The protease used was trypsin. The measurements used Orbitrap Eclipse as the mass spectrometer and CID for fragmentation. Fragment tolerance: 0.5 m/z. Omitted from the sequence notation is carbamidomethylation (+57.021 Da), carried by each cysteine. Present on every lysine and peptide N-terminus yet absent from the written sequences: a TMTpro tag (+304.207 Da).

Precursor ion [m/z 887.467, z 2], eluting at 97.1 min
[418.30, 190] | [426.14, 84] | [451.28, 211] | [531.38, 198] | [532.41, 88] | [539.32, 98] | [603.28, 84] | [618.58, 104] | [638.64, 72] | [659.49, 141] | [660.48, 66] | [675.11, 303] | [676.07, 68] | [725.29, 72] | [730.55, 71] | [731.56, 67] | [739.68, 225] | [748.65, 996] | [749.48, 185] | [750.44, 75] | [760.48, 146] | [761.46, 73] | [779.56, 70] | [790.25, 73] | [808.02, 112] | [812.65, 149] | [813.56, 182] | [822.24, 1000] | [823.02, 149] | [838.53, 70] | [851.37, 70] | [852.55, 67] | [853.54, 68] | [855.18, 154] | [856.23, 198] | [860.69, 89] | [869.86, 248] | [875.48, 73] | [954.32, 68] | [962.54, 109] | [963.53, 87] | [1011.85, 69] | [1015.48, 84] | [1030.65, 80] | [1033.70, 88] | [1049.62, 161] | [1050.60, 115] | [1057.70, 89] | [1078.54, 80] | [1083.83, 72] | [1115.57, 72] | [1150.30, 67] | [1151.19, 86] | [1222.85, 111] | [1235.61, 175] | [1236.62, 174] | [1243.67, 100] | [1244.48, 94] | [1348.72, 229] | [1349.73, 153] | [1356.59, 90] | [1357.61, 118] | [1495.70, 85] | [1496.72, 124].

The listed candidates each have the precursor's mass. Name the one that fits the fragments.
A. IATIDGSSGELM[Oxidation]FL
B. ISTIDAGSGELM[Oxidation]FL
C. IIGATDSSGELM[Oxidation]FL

IIGATDSSGELM[Oxidation]FL, candidate C. Matched b and y ion counts: 12 for A, 12 for B and 17 for C.

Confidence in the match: confident, 99%
Interpreted peaks: 418.30 b1, 426.14 y3, 531.38 b2, 532.41 b2 isotope, 539.32 y4, 659.49 b4, 660.48 b4 isotope, 725.29 y6, 760.48 b5, 761.46 b5 isotope, 875.48 b6, 962.54 b7, 1049.62 b8, 1050.60 b8 isotope, 1078.54 a9, 1115.57 y10, 1235.61 b10, 1243.67 y12, 1244.48 y12 isotope, 1348.72 b11, 1349.73 b11 isotope, 1356.59 y13, 1495.70 b12